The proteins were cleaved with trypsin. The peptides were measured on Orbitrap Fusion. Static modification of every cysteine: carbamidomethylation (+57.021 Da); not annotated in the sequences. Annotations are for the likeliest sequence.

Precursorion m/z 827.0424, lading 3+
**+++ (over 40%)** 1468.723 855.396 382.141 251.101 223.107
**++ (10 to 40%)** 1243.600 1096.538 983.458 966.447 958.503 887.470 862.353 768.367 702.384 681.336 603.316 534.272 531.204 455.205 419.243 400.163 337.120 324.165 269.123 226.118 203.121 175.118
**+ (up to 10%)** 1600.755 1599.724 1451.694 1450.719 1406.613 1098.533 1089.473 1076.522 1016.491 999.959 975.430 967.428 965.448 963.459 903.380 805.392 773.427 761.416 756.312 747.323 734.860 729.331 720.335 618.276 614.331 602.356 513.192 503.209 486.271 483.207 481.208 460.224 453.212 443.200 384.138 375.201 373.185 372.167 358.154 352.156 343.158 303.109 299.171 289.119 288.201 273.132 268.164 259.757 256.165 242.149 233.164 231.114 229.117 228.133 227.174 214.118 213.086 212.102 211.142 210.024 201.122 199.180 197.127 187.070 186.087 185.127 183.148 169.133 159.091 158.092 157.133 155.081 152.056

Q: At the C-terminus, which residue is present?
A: Arginine, R.

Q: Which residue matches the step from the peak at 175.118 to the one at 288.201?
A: The peaks are 113.083 apart, matching leucine or isoleucine (L/I) with residue mass 113.084.

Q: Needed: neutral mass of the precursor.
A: 2478.105 Da, found by subtracting 1.00728 from the m/z and multiplying the difference by 3.

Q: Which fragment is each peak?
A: 175.118 -> y1 +R, 288.201 -> y2 +L, 419.243 -> y3 +M, 534.272 -> y4 +D, 681.336 -> y5 +F, 768.367 -> y6 +S, 855.396 -> y7 +S, 983.458 -> y8 +Q, 1096.538 -> y9 +L, 1243.600 -> y10 +F, 1468.723 -> y12 +PQ, 734.860 -> y12(2+), 999.959 -> y18(2+), 251.101 -> b2 +SY, 382.141 -> b3 +M, 481.208 -> b4 +V, 158.092 -> y1-NH3, 965.448 -> y8-H2O, 1450.719 -> y12-H2O, 1451.694 -> y12-NH3, 862.353 -> b9-H2O, 223.107 -> a2, 453.212 -> a4, 155.081 -> int PG, 169.133 -> int VP-CO, 197.127 -> int VP, 203.121 -> int MV-CO, 212.102 -> int PGG, 226.118 -> int PQ, 231.114 -> int MV, 242.149 -> int LQ, 269.123 -> int PGGG, 303.109 -> int GGGM, 373.185 -> int PQF, 400.163 -> int PGGGM, 486.271 -> int PQFL, 531.204 -> int PGGGMM, 614.331 -> int PQFLQ

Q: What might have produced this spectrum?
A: SYMVPGGGMMPQFLQSSFDMLR (90%)

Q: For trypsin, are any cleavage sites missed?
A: Missed cleavages: none.

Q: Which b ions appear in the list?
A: b2, b3 and b4.